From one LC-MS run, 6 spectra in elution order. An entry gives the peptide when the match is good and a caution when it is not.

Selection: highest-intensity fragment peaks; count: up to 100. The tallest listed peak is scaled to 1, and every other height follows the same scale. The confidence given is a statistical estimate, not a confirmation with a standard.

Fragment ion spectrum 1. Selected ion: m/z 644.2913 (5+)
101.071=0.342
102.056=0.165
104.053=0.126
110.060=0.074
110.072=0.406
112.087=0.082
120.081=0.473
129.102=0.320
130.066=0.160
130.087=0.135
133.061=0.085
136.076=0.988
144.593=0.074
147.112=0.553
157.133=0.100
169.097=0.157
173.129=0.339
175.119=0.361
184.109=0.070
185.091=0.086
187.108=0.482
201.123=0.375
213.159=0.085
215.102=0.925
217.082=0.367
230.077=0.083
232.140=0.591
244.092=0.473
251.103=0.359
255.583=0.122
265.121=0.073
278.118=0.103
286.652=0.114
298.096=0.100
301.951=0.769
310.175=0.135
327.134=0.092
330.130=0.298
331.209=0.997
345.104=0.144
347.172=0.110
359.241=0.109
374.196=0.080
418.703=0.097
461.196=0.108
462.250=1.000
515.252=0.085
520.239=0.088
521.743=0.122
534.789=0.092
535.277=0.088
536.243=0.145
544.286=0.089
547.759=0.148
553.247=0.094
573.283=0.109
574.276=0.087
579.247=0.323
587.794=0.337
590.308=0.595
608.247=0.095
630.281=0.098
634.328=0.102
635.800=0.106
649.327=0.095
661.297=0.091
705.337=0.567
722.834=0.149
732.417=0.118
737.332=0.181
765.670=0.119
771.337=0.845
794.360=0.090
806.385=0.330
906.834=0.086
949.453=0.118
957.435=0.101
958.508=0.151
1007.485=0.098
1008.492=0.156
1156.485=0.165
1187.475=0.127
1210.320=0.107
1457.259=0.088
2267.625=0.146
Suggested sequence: HC(+57.02)FGKPSEVVQSNTEHTEEDVTDQMVGR selected as M+1 [likely]; HC(+57.02)FGKPSEVVQ(+0.98)SNTEHTEEDVTDQMVGR [unlikely]; HC(+57.02)FGKPSEVVQSN(+0.98)TEHTEEDVTDQMVGR [unlikely]
Deamidation and a 13C precursor both add about 1 Da.
Neutral mass: 3216.420 Da (M+1 peak)
Labelled peaks for the leading candidate: {"Q immonium": 101.071, "E immonium": 102.056, "M immonium": 104.053, "H immonium": 110.072, "R-NH3 immonium": 112.087, "F immonium": 120.081, "y1": 175.119, "y2": 232.140, "b2": 298.096, "y3": 331.209, "y4": 462.250, "b9^2": 521.743, "y5-NH3": 573.283, "y5": 590.308, "b5": 630.281, "y6": 705.337, "b20^3": 771.337, "y7": 806.385, "b20^2": 1156.485}

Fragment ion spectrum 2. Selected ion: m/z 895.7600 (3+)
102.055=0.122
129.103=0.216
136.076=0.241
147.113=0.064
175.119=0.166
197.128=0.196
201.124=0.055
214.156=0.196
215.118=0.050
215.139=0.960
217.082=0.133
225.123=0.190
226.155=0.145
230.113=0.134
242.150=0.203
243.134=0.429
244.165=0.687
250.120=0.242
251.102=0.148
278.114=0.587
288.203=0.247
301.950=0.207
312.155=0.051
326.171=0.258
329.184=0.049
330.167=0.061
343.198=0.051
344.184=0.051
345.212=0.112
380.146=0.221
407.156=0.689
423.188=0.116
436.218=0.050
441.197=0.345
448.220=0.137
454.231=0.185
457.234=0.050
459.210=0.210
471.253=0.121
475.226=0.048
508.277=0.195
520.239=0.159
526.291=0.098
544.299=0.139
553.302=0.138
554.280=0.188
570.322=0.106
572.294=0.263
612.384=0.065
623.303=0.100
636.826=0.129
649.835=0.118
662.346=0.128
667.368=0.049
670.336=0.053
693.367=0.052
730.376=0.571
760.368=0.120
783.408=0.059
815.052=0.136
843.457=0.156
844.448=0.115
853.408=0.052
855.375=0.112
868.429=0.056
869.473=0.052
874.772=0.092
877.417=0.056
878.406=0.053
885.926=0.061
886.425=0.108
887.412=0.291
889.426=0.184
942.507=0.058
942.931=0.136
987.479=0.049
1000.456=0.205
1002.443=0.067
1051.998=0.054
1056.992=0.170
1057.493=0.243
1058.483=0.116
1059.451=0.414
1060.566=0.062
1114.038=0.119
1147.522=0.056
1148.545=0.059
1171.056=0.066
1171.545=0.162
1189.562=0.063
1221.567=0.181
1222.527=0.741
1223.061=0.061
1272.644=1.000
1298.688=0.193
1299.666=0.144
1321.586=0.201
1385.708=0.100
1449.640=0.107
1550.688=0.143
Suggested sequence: ELTDLIDDKYAIM(+15.99)C(+57.02)VQHDYTPK selected as M+1 [confident]
Elemental formula: C117H182N28O40S2
Neutral mass: 2684.258 Da (M+1 peak)
Labelled peaks: {"a1": 102.055, "y1-H2O": 129.103, "Y immonium": 136.076, "y1": 147.113, "a2": 215.139, "b2-H2O": 225.123, "y2-H2O": 226.155, "b2": 243.134, "y2": 244.165, "y5^2": 312.155, "b3-H2O": 326.171, "LTD internal": 330.167, "b3": 344.184, "y3": 345.212, "DYT internal": 380.146, "b4-H2O": 441.197, "b4": 459.210, "y4": 508.277, "a5": 544.299, "b5-H2O": 554.280, "b5": 572.294, "y5": 623.303, "b6-H2O": 667.368, "y6": 760.368, "precursor-H2O^3": 889.426, "y15^2": 942.931, "y8": 987.479, "y16^2": 1000.456, "y17^2": 1056.992, "y17^2+i": 1057.493, "y9": 1147.522, "y19^2": 1171.056, "b10-NH3": 1189.562, "y20^2": 1221.567}

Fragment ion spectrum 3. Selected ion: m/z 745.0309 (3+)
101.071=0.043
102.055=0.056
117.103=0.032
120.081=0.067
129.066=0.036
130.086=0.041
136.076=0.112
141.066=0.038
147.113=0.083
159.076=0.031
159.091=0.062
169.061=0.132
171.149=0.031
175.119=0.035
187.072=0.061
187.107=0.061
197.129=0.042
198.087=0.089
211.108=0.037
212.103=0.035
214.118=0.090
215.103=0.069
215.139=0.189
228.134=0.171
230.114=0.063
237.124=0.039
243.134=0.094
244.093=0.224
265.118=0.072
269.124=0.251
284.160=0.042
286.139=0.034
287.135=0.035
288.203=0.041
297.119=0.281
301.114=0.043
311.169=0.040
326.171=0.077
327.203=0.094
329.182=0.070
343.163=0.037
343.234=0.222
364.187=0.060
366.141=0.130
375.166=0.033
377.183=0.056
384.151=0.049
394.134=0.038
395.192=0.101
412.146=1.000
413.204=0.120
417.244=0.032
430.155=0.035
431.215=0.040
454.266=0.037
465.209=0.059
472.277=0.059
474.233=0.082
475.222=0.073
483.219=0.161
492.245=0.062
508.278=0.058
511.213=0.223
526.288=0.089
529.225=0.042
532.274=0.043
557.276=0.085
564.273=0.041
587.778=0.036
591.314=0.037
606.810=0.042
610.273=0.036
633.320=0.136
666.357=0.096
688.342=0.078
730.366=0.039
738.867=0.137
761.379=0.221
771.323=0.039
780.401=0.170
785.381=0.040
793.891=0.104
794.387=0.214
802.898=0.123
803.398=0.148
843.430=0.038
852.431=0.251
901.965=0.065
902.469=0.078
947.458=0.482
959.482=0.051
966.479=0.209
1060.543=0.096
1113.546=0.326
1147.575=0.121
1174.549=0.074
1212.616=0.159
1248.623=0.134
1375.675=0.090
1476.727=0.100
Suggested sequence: EGGADVVQTYVFWNGHEPVK selected as M+1 [confident]
Elemental formula: C102H146N26O31
Neutral mass: 2232.071 Da (M+1 peak)
Labelled peaks: {"Q immonium": 101.071, "a1": 102.055, "F immonium": 120.081, "GA internal": 129.066, "y1-NH3": 130.086, "Y immonium": 136.076, "y1": 147.113, "a2": 159.076, "W immonium": 159.091, "b2-H2O": 169.061, "b2": 187.072, "DV-CO internal": 187.107, "PV internal": 197.129, "QT-H2O internal": 212.103, "DV internal": 215.103, "VQ internal": 228.134, "QT internal": 230.114, "TY-CO internal": 237.124, "b3": 244.093, "TY internal": 265.118, "ADV internal": 286.139, "b4-H2O": 297.119, "GGAD internal": 301.114, "VQT-H2O internal": 311.169, "EPV internal": 326.171, "VVQ internal": 327.203, "VQT internal": 329.182, "GADV internal": 343.163, "y3": 343.234, "TYV internal": 364.187, "b5-H2O": 412.146, "b5": 430.155, "y4-H2O": 454.266, "y4": 472.277, "VQTY internal": 492.245, "b6-H2O": 511.213, "b6": 529.225, "y9^2": 557.276, "y10^2": 606.810, "y6": 666.357, "y11^2": 688.342, "y12^2": 738.867, "y7": 780.401, "y13-H2O^2": 793.891, "y13-NH3^2": 794.387, "y13^2": 802.898, "y13^2+i": 803.398, "y14-H2O^2": 843.430, "y14^2": 852.431, "y15^2": 901.965, "y15^2+i": 902.469, "y16^2": 959.482, "y8": 966.479, "y9": 1113.546, "y10": 1212.616, "y11": 1375.675, "y12": 1476.727}

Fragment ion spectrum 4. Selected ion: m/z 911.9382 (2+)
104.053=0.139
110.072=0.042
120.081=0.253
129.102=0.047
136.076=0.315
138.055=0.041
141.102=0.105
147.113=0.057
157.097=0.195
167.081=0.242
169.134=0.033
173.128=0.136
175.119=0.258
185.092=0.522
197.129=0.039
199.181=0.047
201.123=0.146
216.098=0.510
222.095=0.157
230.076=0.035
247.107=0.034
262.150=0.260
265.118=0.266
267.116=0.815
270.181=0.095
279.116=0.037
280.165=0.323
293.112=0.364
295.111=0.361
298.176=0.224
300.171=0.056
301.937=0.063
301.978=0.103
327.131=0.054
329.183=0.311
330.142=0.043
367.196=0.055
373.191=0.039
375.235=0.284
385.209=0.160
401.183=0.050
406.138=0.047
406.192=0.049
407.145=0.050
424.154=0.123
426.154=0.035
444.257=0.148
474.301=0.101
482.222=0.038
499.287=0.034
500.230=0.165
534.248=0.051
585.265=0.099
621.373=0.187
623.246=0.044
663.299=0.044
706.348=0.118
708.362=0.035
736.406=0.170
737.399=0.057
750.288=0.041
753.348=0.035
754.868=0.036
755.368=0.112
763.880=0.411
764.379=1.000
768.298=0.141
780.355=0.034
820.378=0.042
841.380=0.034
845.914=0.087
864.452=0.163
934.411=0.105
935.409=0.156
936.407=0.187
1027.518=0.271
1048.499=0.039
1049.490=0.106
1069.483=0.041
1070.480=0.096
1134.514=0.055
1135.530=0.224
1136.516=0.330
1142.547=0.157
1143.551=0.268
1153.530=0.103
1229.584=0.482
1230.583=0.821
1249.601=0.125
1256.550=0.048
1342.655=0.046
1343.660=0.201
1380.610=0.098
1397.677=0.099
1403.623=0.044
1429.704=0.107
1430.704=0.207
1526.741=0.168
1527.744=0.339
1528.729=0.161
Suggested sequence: MYPSISDYQDFVLSR selected as M+2 [confident]
Elemental formula: C82H121N19O26S
Protein's organism: Arabidopsis thaliana
Neutral mass: 1821.862 Da (M+2 peak)
Labelled peaks: {"M immonium": 104.053, "F immonium": 120.081, "Y immonium": 136.076, "y1": 175.119, "y2": 262.150, "a2": 267.116, "PSI-H2O internal": 280.165, "b2": 295.111, "PSI internal": 298.176, "y3": 375.235, "PSIS internal": 385.209, "y4": 474.301, "y5": 621.373, "PSISDY internal": 663.299, "y12-H2O^2": 706.348, "y6": 736.406, "y13-H2O^2": 754.868, "y13-NH3^2": 755.368, "y13^2": 763.880, "y13^2+i": 764.379, "y7": 864.452, "y8": 1027.518, "y9": 1142.547, "y9+i": 1143.551, "y10": 1229.584, "y10+i": 1230.583, "y11": 1342.655, "y11+i": 1343.660, "y12": 1429.704, "y12+i": 1430.704, "y13": 1526.741, "y13+i": 1527.744}

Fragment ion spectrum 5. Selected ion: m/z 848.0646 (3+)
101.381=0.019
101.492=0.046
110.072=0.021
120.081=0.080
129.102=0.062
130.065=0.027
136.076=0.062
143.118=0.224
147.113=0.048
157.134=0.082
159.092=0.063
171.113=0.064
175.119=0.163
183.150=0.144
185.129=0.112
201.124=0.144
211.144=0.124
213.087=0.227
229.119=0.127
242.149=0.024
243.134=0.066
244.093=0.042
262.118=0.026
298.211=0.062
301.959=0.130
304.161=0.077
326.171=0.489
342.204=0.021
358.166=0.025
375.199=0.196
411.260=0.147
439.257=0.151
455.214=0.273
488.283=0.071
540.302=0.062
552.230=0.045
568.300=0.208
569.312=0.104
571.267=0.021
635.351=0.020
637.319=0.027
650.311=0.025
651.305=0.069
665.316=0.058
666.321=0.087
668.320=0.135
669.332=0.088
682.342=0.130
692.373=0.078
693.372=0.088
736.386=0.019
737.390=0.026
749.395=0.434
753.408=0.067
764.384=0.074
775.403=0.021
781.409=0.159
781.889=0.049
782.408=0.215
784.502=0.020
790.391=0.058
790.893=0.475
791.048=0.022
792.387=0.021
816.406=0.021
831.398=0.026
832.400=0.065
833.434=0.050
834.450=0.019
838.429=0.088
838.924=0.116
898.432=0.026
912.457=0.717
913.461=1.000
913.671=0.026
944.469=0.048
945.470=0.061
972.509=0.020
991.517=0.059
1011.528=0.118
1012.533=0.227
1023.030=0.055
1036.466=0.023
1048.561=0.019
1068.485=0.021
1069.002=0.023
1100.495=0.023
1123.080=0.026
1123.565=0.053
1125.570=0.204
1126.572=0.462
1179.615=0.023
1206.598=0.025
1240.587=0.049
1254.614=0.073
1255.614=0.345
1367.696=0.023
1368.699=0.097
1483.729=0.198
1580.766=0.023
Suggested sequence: unidentified
Neutral mass: 2541.172 Da

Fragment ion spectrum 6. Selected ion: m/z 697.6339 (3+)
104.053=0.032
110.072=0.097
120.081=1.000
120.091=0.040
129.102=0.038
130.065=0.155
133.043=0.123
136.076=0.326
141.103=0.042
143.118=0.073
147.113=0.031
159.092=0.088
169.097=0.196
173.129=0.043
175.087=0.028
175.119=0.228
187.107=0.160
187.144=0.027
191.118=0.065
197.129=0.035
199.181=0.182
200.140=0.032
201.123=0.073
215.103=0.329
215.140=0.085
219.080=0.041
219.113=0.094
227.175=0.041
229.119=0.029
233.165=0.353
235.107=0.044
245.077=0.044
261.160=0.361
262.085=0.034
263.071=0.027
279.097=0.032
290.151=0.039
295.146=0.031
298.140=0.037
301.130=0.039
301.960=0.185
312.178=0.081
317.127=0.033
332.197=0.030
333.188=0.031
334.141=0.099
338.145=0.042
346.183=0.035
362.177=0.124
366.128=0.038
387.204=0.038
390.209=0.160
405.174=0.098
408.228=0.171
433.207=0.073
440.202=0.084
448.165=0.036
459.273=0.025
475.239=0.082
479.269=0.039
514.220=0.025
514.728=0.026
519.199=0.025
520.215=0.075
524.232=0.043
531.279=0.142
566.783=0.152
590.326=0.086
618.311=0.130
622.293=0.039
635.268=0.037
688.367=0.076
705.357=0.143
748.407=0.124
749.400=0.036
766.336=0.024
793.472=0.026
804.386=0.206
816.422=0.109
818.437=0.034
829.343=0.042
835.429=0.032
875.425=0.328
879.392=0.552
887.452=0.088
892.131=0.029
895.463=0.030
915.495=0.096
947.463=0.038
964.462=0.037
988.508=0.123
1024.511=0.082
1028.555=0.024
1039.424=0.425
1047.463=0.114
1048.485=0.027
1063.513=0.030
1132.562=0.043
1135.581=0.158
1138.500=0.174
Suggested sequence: VDFAAM(+15.99)N(+0.98)WVC(+57.02)PFC(+57.02)YHR selected as M+1 [likely]; VDFAAM(+15.99)NWVC(+57.02)PFC(+57.02)YHR selected as M+2 [unlikely]
Deamidation and a 13C precursor both add about 1 Da.
Neutral mass: 2089.880 Da (M+1 peak)
Labelled peaks for the leading candidate: {"M immonium": 104.053, "H immonium": 110.072, "F immonium": 120.081, "C(cam) immonium": 133.043, "Y immonium": 136.076, "W immonium": 159.092, "y1": 175.119, "a2": 187.107, "b2": 215.103, "FAA internal": 290.151, "y2-NH3": 295.146, "y2": 312.178, "DFA internal": 334.141, "b3": 362.177, "DFAA internal": 405.174, "b4": 433.207, "y6^2": 440.202, "y3": 475.239, "y7^2": 520.215, "y4": 635.268, "y12^2": 829.343, "y6": 879.392, "y7": 1039.424, "y8": 1138.500}

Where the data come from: Biological source: Arabidopsis thaliana. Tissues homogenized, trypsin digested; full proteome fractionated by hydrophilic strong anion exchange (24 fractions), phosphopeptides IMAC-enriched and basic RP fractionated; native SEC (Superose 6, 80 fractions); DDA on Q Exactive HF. Sample conditions: strain: Columbia-0; genotype: wild type. The proteins had been digested by trypsin. The peptide ions were fragmented by HCD; the mass spectrometer was Q Exactive HF.